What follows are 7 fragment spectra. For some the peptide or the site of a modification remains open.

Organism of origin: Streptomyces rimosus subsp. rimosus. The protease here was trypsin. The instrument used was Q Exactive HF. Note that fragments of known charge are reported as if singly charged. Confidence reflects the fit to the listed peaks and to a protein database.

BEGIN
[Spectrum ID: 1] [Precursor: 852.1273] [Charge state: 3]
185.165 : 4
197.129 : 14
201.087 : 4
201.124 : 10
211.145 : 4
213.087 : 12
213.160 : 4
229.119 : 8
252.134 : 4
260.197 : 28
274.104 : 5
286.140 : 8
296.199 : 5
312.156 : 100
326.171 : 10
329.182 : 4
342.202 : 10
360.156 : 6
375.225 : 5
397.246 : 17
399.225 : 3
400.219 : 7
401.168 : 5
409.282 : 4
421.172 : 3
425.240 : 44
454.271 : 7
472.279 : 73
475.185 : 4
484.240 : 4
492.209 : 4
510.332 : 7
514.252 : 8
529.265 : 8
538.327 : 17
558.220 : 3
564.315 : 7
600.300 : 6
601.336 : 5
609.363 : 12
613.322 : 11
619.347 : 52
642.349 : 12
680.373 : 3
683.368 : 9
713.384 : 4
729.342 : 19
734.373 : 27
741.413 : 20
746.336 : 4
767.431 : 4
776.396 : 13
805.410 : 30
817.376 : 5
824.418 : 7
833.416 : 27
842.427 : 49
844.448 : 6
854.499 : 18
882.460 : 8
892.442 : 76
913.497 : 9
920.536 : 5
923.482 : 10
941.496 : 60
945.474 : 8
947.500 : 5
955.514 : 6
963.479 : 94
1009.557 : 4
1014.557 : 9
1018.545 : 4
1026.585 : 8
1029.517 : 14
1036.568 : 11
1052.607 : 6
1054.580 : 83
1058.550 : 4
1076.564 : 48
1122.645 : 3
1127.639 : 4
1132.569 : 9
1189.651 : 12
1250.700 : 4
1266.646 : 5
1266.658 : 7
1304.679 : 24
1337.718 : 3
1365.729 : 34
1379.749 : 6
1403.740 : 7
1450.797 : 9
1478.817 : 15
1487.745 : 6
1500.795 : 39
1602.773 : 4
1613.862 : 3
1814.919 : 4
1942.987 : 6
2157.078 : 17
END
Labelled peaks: {"y2+": 260.197, "y3+": 375.225, "y4+": 472.279, "y5+": 619.347, "y6+": 734.373, "y7+": 805.410, "y8+": 892.442, "y9+": 963.479, "y10+": 1076.564, "y11+": 1189.651, "y12+": 1304.679, "y13+": 1403.740, "y14+": 1500.795, "b2+": 201.087, "b3+": 329.182, "b6+": 600.300, "b7+": 729.342, "b8+": 842.427, "b9+": 941.496, "b10+": 1054.580, "b12+": 1250.700, "b13+": 1365.729, "b13++": 683.368, "b14+": 1478.817, "y4-H2O+": 454.271, "y5-H2O+": 601.336, "y9-H2O+": 945.474, "y10-H2O+": 1058.550, "b3-NH3+": 312.156, "b8-H2O+": 824.418, "b9-H2O+": 923.482, "b10-H2O+": 1036.568, "a9+": 913.497, "a10+": 1026.585, "int(LV-CO)": 185.165, "int(PV)": 197.129, "int(VE-CO)": 201.124, "int(LP)": 211.145, "int(PD)": 213.087, "int(LV)": 213.160, "int(VE)": 229.119, "int(SAD)": 274.104, "int(GVE)": 286.140, "int(PDL)": 326.171, "int(VEL)": 342.202, "int(DFP)": 360.156, "int(GVEL)": 399.225, "int(KN(deam)GV)": 400.219, "int(N(deam)GVE)": 401.168, "int(VLPV)": 409.282, "int(SADF)": 421.172, "int(LPVD)": 425.240, "int(DFPD)": 475.185, "int(PVDIL)": 538.327, "int(PVDILA)": 609.363}
Best candidate: AEKN(deam)GVELVLPVDILASADFPDLK 95%
Mods: deamidation on N4; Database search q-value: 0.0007

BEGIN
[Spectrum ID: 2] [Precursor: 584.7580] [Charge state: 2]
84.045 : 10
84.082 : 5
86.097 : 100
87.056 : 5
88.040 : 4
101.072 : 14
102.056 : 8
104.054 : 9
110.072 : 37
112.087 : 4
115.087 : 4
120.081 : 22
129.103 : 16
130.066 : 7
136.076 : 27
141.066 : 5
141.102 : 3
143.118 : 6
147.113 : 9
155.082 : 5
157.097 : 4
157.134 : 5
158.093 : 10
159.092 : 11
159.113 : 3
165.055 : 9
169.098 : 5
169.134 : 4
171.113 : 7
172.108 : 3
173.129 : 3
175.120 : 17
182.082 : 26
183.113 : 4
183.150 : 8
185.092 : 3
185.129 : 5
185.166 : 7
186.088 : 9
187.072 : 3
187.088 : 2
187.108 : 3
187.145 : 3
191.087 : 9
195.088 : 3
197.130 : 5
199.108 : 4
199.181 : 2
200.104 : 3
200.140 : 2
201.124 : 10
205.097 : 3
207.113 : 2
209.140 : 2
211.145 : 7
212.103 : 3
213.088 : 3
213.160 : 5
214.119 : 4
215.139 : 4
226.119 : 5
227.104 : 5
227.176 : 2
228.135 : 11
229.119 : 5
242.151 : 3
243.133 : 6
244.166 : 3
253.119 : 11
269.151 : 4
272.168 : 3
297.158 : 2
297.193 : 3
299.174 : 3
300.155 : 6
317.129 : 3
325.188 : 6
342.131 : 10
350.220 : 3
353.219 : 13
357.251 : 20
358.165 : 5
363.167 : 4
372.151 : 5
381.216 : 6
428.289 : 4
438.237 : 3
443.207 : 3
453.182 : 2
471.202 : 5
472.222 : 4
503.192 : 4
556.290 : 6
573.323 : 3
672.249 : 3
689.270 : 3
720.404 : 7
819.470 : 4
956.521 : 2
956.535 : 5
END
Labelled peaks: {"y1+": 182.082, "y2+": 253.119, "b2+": 186.088, "b3+": 317.129, "b5+": 503.192, "b6+": 689.270, "y3-H2O+": 363.167, "b6-NH3+": 672.249, "a1+": 87.056, "a2+": 158.093, "imm Q-NH3": 84.045, "imm D": 88.040, "imm Q": 101.072, "imm M": 104.054, "imm Y": 136.076, "imm W": 159.092}
Best candidate: NAMDAWVQAY 80%

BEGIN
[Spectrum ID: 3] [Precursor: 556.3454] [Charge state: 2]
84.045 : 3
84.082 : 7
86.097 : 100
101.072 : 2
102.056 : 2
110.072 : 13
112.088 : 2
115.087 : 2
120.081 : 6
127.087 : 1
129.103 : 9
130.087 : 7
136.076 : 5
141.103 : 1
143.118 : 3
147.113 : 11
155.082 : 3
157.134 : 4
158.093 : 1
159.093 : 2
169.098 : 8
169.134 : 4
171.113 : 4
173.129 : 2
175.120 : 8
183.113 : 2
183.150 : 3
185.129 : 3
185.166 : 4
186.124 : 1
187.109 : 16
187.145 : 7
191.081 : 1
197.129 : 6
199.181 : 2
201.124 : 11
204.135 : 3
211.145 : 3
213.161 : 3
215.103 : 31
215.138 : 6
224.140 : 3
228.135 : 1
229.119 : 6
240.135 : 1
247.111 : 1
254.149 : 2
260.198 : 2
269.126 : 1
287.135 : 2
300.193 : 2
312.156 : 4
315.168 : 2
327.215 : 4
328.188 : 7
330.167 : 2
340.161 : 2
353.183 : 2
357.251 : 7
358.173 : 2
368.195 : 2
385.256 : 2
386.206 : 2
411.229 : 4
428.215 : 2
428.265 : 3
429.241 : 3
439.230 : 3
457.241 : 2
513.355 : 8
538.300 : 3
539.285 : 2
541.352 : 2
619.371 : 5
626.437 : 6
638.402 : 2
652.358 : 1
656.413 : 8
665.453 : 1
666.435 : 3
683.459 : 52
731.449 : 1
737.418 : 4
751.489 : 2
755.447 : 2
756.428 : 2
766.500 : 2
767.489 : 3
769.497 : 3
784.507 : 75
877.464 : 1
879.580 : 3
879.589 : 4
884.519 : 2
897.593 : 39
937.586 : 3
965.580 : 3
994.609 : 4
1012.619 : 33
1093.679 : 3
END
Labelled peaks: {"y1+": 147.113, "y2+": 260.198, "y3+": 357.251, "y4+": 513.355, "y5+": 626.437, "y6+": 683.459, "y7+": 784.507, "y8+": 897.593, "y9+": 1012.619, "b2+": 215.103, "b3+": 328.188, "b4+": 429.241, "b7+": 755.447, "b9+": 965.580, "y1-H2O+": 129.103, "y1-NH3+": 130.087, "y6-NH3+": 666.435, "y7-H2O+": 766.500, "y8-H2O+": 879.580, "y9-H2O+": 994.609, "b4-H2O+": 411.229, "a2+": 187.109, "a3+": 300.193, "a9+": 937.586, "int(GI-CO)": 143.118, "int(GI)": 171.113, "int(PL-CO)": 183.150, "int(LT-CO)": 187.145, "int(LT-H2O)": 197.129, "int(DL-CO)": 201.124, "int(PL)": 211.145, "int(LT)": 215.138, "int(DL)": 229.119, "int(DLT-H2O)": 312.156, "int(GIR)": 327.215, "int(DLT)": 330.167, "int(TGIR)": 428.265, "imm K-NH3": 84.082, "imm L/I": 86.097, "imm R-NH3": 112.088}
Best candidate: VDLTGIRPLK 99%
Mods: none; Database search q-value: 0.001; Termini: one end was not made by the enzyme

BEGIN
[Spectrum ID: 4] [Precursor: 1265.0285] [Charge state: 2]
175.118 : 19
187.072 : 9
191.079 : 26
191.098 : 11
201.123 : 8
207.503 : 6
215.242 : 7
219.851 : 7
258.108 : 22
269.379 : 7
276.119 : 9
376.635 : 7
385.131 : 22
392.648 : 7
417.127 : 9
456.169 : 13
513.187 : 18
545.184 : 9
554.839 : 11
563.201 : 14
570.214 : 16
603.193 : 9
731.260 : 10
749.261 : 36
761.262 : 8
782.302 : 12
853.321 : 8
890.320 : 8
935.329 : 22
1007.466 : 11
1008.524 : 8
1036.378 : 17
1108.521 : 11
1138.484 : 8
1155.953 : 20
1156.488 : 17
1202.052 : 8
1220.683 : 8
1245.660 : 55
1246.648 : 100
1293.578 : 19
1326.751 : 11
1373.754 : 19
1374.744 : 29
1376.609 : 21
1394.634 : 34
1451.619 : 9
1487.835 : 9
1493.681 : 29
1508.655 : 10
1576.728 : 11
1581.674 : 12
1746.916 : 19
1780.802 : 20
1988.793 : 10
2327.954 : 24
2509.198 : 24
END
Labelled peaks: {"y2+": 276.119, "y5+": 563.201, "y7+": 749.261, "y9+": 935.329, "y10+": 1036.378, "y19+": 1988.793, "b2+": 201.123, "b9+": 1007.466, "b10+": 1108.521, "b13+": 1394.634, "b14+": 1493.681, "b17+": 1780.802, "y2-H2O+": 258.108, "y5-H2O+": 545.184, "y7-H2O+": 731.260, "y22-H2O++": 1155.953, "b13-H2O+": 1376.609, "b15-H2O+": 1576.728, "int(EGDD)": 417.127}
Best candidate: VTPDQSIEHTGDNVTGEGEGDDEQ 90%
Mods: none; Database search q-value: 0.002; Termini: one end was not made by the enzyme

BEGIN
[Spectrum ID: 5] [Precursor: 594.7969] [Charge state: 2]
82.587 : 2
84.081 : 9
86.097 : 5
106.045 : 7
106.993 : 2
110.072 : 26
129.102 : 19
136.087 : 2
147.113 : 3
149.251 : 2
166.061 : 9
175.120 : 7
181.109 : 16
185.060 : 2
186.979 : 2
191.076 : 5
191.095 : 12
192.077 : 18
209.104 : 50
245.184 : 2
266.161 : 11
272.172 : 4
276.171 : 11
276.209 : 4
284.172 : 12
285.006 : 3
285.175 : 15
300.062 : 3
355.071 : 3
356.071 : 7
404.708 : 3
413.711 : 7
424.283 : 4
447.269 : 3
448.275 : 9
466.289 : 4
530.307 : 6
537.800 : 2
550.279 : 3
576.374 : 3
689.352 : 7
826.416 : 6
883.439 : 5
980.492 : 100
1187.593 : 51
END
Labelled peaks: {"y1+": 175.120, "y6+": 689.352, "y7+": 826.416, "y7++": 413.711, "y8+": 883.439, "y9+": 980.492, "b2+": 209.104, "y7-H2O++": 404.708, "y10-H2O++": 550.279, "b2-H2O+": 191.095, "a2+": 181.109, "imm L/I": 86.097, "imm H": 110.072}
Best candidate: AHPGHSANLER 99%
Mods: none; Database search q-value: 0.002; Termini: one end was not made by the enzyme

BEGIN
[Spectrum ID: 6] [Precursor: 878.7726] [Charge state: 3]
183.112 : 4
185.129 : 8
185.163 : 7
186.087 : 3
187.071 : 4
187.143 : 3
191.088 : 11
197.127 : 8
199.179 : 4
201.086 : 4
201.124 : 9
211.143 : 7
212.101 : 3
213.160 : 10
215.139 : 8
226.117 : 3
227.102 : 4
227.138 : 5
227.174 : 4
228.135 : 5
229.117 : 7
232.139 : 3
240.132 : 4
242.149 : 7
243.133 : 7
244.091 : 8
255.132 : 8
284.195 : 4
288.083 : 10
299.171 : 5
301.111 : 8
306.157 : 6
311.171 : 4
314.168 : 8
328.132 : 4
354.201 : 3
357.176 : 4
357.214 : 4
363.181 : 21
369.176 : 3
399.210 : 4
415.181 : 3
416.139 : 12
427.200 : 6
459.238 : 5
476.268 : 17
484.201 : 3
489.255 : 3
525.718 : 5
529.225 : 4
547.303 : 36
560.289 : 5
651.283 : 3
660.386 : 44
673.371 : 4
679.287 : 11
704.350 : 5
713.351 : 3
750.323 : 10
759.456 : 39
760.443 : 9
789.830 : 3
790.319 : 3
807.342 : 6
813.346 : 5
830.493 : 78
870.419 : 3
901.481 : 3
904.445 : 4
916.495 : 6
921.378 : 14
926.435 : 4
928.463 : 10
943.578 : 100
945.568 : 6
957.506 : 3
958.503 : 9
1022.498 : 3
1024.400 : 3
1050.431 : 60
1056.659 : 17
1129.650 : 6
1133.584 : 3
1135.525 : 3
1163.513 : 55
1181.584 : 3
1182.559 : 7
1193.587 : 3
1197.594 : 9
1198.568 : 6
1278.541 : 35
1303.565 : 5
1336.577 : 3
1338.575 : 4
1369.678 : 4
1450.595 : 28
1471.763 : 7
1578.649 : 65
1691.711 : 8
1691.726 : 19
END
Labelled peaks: {"y2+": 306.157, "y3+": 363.181, "y4+": 476.268, "y5+": 547.303, "y6+": 660.386, "y7+": 759.456, "y8+": 830.493, "y9+": 943.578, "y10+": 1056.659, "b3+": 328.132, "b4+": 427.200, "b6+": 679.287, "b7+": 750.323, "b8+": 807.342, "b9+": 921.378, "b10+": 1050.431, "b10++": 525.718, "b11+": 1163.513, "b12+": 1278.541, "b14+": 1450.595, "b15+": 1578.649, "b15++": 789.830, "b16+": 1691.726, "y4-NH3+": 459.238, "a11+": 1135.525, "int(LA)": 185.129, "int(VL-CO)": 185.163, "int(IL-CO)": 199.179, "int(ID-CO)": 201.124, "int(VL)": 213.160, "int(EI-CO)": 215.139, "int(IL)": 227.174, "int(ID)": 229.117, "int(QI)": 242.149, "int(EI)": 243.133, "int(NE)": 244.091, "int(LAV)": 284.195, "int(DGD)": 288.083, "int(GNE)": 301.111, "int(NEI)": 357.176, "int(EIDG)": 415.181, "int(DGDQ)": 416.139}
Best candidate: C(pyrocam)LAVDHAGNEIDGDQILAVLALGMR 70%

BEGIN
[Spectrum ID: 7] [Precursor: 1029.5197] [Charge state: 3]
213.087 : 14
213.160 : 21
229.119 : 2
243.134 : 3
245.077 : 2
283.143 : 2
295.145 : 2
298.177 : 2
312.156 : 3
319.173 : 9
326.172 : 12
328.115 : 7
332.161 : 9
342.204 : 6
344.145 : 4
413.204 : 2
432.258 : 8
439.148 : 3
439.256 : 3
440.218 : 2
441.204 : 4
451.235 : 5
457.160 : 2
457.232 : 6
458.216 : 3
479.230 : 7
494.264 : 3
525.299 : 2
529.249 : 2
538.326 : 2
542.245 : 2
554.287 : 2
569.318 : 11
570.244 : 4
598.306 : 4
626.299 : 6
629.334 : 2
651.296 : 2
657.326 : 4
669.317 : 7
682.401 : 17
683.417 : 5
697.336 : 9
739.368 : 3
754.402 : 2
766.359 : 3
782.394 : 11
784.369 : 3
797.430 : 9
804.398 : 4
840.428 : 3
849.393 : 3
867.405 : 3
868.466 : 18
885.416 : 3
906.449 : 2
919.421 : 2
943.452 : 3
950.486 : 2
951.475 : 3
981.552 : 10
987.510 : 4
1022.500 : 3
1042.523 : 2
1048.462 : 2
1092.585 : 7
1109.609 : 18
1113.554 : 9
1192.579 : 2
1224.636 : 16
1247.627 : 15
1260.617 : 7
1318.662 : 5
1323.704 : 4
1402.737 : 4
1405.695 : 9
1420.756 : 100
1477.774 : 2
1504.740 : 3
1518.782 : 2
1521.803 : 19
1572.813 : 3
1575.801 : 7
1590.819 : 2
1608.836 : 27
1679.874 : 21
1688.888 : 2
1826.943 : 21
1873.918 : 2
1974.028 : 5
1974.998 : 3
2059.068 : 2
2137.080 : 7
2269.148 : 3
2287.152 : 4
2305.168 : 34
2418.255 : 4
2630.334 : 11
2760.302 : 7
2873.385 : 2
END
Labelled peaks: {"y3+": 319.173, "y4+": 432.258, "y5+": 569.318, "y6+": 682.401, "y7+": 797.430, "y8+": 868.466, "y9+": 981.552, "y10+": 1109.609, "y11+": 1224.636, "y12+": 1323.704, "y13+": 1420.756, "y14+": 1521.803, "y15+": 1608.836, "y16+": 1679.874, "y17+": 1826.943, "y18+": 1974.028, "y18++": 987.510, "y19+": 2137.080, "y21+": 2305.168, "y22+": 2418.255, "y24+": 2630.334, "b2+": 213.160, "b3+": 342.204, "b4+": 457.232, "b5+": 554.287, "b6+": 669.317, "b7+": 782.394, "b9+": 950.486, "b10+": 1113.554, "b11+": 1260.617, "y10-NH3+": 1092.585, "y13-H2O+": 1402.737, "y15-H2O+": 1590.819, "y21-H2O+": 2287.152, "b6-H2O+": 651.296, "a7+": 754.402, "int(DP)": 213.087, "int(VE)": 229.119, "int(ED)": 245.077, "int(FF)": 295.145, "int(TPV)": 298.177, "int(PVD)": 312.156, "int(PDL)": 326.172, "int(DPD)": 328.115, "int(PAY)": 332.161, "int(VED)": 344.145, "int(TPVD)": 413.204, "int(PVDQ)": 440.218, "int(EDPD)": 457.160, "int(PAYF)": 479.230, "int(PDLPA)": 494.264, "int(AYFF)": 529.249, "int(PAYFF)": 626.299, "int(PDLPAY)": 657.326, "int(PAYFFA)": 697.336}
Best candidate: LVEDPDLPAYFFASTPVDQLADLHLGSR 99%
Mods: none; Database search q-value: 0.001